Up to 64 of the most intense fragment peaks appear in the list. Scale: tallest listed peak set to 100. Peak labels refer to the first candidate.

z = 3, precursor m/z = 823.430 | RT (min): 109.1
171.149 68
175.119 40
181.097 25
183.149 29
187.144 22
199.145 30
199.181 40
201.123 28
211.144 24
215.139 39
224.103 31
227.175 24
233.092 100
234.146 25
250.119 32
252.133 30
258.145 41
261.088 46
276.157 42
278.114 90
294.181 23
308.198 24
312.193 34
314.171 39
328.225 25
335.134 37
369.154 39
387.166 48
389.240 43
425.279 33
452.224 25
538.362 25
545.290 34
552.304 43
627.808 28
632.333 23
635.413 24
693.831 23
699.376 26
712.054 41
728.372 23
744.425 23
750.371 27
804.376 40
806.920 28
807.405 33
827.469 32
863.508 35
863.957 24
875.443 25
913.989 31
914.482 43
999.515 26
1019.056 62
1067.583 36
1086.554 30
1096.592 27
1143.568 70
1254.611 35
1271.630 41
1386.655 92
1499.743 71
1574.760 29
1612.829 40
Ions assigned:
m/z 276.157: y(2)+
m/z 389.240: y(3)+
m/z 552.304: y(4)+
m/z 699.376: y(5)+
m/z 827.469: y(6)+
m/z 999.515: y(8)+
m/z 1086.554: y(9)+
m/z 1143.568: y(10)+
m/z 1271.630: y(11)+
m/z 1386.655: y(12)+
m/z 693.831: y(12)++
m/z 1499.743: y(13)+
m/z 750.371: y(13)++
m/z 1612.829: y(14)+
m/z 806.920: y(14)++
m/z 913.989: y(16)++
m/z 1019.056: y(18)++
m/z 1067.583: y(19)++
m/z 712.054: y(19)+++
m/z 278.114: b(2)+
m/z 335.134: b(3)+
m/z 258.145: y(2)-H2O+
m/z 1254.611: y(11)-NH3+
m/z 627.808: y(11)-NH3++
m/z 261.088: b(2)-NH3+
m/z 250.119: a(2)+
m/z 183.149: PL-CO internal
m/z 187.144: LT-CO internal
m/z 199.181: LL-CO internal
m/z 211.144: PL internal
m/z 215.139: LT internal
m/z 227.175: LL internal
m/z 252.133: GPP internal
m/z 294.181: PLT-H2O internal
m/z 308.198: PPL internal
m/z 312.193: PLT internal
m/z 328.225: LTL internal
m/z 425.279: PLTL internal
m/z 538.362: PLTLL internal
m/z 635.413: PPLTLL internal
Best hit: YNGPPLTLLLDQGSGDKFYLEK (99%)
Elemental formula: C114H174N26O35; Intensity explained: 64%; Bond coverage: 16 of 21; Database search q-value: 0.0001; Protein: S-formylglutathione hydrolase (A0A8R2AJN6); Location: 216-237; Order not shown by the fragments: Y1-N2, P5-L6, T7-L8, G15-D16, E21-K22

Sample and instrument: This sample is of Bombyx mori origin. Sample conditions: material: whole animal; time: egg, freshly laid (white); stage: egg. Digest: trypsin. Fragmentation: HCD; instrument: Orbitrap Exploris 480.